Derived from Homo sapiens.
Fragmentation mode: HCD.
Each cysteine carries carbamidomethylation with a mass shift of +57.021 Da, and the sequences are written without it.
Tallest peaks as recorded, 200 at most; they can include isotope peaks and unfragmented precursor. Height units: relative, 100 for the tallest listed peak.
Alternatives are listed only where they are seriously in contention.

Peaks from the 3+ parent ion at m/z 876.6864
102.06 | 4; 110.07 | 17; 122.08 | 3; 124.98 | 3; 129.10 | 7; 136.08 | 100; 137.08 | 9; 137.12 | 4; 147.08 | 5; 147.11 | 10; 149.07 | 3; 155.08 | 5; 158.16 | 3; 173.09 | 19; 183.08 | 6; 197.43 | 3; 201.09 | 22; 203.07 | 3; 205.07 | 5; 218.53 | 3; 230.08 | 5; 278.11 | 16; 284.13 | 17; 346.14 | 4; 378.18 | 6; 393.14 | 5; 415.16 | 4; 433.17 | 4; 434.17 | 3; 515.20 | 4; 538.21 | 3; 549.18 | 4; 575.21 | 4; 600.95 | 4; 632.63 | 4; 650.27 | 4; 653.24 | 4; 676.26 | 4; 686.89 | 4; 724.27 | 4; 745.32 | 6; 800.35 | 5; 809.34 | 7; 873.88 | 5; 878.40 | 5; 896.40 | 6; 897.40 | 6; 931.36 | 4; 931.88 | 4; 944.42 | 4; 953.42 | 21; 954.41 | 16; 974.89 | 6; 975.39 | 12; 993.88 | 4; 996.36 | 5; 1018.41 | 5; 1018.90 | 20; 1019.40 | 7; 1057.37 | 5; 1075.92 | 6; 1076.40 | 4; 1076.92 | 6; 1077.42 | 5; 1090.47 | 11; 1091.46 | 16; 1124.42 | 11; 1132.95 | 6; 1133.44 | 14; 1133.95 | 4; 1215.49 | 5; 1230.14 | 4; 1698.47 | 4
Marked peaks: imm(Y) (136.08) | b_2 (201.09) | y_9 (953.42) | a_2 (173.09) | y_2 (284.13) | imm(H) (110.07) | internal YN (278.11) | y_18^2 M+1 (975.39) | y_10 (1090.47) | y_21-NH3^2 (1124.42) | imm(Y) M+1 (137.08) | y_15^2 (809.34) | y_20^2 (1075.92) | b_2-H2O (183.08) | y_21^2 (1132.95) | y_8 (896.40) | y_8 M+1 (897.40) | y_18^2 (974.89) | y_19^2 (1018.41) | y_1 (147.08) | internal GP (155.08) | internal YND (393.14) | y_15-H2O^2 (800.35) | y_16^2 (873.88) | internal ND (230.08) | y_17^2 (931.36) | a_1 (102.06) | b_5-H2O (575.21) | y_4 (515.20) | b_3-H2O (346.14) | internal DS (203.07)
Best candidate: EAYNDSSDEESSSHHGPGVQCAHQ
Est. probability: 99%
Alternative assignments: -
Calculated mass: 2627.0215 Da | Error: +6.0 ppm | Neutral mass: 2627.037 Da | Residues whose order the peaks leave open: E1-A2, E10-H14, P17-Q20, C21-A22